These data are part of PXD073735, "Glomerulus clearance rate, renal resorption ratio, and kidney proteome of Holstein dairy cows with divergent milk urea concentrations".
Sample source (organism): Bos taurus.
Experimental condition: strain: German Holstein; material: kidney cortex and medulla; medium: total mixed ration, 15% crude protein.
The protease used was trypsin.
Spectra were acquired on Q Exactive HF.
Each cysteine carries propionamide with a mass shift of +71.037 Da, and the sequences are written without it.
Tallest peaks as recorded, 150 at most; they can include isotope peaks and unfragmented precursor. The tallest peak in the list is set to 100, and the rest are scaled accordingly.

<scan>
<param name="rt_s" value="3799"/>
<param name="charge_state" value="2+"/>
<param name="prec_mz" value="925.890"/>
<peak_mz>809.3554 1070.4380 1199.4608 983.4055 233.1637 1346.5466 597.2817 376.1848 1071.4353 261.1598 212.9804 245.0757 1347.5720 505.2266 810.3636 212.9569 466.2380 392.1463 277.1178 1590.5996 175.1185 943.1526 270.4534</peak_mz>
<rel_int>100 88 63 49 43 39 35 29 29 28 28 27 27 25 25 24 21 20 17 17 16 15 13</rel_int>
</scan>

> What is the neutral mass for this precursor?
Subtract 1.00728 from the m/z and multiply the result by 2: 1849.765 Da.

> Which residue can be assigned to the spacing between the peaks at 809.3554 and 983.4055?
The two peaks differ by 174.0501; this matches cysteine (C) with propionamide, residue mass 174.0463.

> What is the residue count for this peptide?
14 residues long.

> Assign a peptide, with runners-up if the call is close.
FLDEFESCPDMYQR
Match confidence: 0.99

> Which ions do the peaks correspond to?
| m/z | ion |
|---|---|
| 809.3554 | y6 |
| 1070.4380 | y8 |
| 1199.4608 | y9 |
| 983.4055 | y7 |
| 233.1637 | a2 |
| 1346.5466 | y10 |
| 597.2817 | y4 |
| 376.1848 | b3 |
| 1071.4353 | y8 iso1 |
| 261.1598 | b2 |
| 245.0757 | internal DE |
| 505.2266 | b4 |
| 810.3636 | y6 iso1 |
| 466.2380 | y3 |
| 392.1463 | internal DEF |
| 277.1178 | internal EF |
| 1590.5996 | y12 |
| 175.1185 | y1 |

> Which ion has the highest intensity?
Ion: y6. m/z: 809.3554. Corresponds to the last 6 residues (PDMYQR), charge 1+.

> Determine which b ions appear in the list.
b2, b3 and b4.